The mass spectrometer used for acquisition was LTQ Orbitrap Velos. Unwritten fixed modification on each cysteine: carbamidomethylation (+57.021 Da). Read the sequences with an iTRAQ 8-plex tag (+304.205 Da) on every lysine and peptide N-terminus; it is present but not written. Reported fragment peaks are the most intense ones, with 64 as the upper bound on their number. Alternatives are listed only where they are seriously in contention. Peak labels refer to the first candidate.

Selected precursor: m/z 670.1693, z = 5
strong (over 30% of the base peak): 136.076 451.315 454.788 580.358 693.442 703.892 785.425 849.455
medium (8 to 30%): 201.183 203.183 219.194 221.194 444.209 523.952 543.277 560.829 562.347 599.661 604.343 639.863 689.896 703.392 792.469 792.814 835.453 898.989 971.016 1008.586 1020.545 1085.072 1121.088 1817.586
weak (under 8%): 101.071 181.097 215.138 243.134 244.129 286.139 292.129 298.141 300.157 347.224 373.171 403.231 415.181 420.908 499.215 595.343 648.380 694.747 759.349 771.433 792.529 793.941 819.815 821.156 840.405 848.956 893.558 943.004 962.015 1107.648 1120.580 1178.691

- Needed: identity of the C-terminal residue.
  Lysine [K].

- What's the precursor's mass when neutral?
  It comes to 3345.810 Da, via (m/z − 1.00728) × 5.

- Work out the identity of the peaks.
  451.315 = y1, 580.358 = y2, 693.442 = y3, 347.224 = y3 2+, 893.558 = y5, 1008.586 = y6, 1107.648 = y7, 1178.691 = y8, 454.788 = b4 2+, 560.829 = b6 2+, 604.343 = b7 2+, 639.863 = b8 2+, 703.892 = b9 2+, 785.425 = b10 2+, 849.455 = b11 2+, 898.989 = b12 2+, 971.016 = b14 2+, 1020.545 = b15 2+, 1085.072 = b16 2+, 1120.580 = b17 2+, 562.347 = y2-H2O, 595.343 = b7-H2O 2+, 962.015 = b14-H2O 2+, 215.138 = int. LE-CO, 243.134 = int. LE, 244.129 = int. VSG, 286.139 = int. GVE, 292.129 = int. QY, 300.157 = int. VEA, 373.171 = int. SGVE, 415.181 = int. EAVD, 499.215 = int. PDSAQ, 101.071 = imm(Q), 136.076 = imm(Y), 1121.088 = b17 2+ M+1

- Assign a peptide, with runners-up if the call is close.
  GGGKPDSAQYQVSGVEAVDTVLEK
How sure: 99%
Competing matches: -

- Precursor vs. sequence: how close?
  Computed m/z 670.1710, giving -2.5 ppm error.

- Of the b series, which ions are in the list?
  b4, b6, b7, b8, b9, b10, b11, b12, b14, b15, b16 and b17.